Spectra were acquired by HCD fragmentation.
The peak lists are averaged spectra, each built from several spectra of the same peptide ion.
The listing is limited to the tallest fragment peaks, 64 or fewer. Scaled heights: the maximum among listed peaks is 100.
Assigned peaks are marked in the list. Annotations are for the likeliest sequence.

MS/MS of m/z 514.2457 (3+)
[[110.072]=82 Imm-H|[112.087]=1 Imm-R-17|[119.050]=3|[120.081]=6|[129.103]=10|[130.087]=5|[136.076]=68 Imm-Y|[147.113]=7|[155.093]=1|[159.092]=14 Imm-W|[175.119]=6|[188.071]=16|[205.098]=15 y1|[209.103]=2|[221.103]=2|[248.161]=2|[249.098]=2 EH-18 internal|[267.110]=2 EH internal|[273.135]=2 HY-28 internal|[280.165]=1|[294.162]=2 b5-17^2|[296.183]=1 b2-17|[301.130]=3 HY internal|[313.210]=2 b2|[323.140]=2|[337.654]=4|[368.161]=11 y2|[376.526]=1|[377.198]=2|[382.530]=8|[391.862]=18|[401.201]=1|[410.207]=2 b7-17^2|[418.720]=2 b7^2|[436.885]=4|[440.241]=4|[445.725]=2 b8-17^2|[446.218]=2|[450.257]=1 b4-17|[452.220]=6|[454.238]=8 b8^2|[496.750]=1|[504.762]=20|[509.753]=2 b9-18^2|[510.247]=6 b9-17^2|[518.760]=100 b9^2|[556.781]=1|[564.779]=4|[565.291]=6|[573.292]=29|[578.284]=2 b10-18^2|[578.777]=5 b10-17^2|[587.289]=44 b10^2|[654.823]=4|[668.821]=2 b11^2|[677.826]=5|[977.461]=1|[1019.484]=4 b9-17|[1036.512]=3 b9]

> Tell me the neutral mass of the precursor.
(m/z − 1.00728) × 3 = 1539.715 Da.

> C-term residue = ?
The residue is tryptophan (W).

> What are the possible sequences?
1) RRPGHMTAEHYW [99%]

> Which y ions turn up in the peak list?
y1 and y2.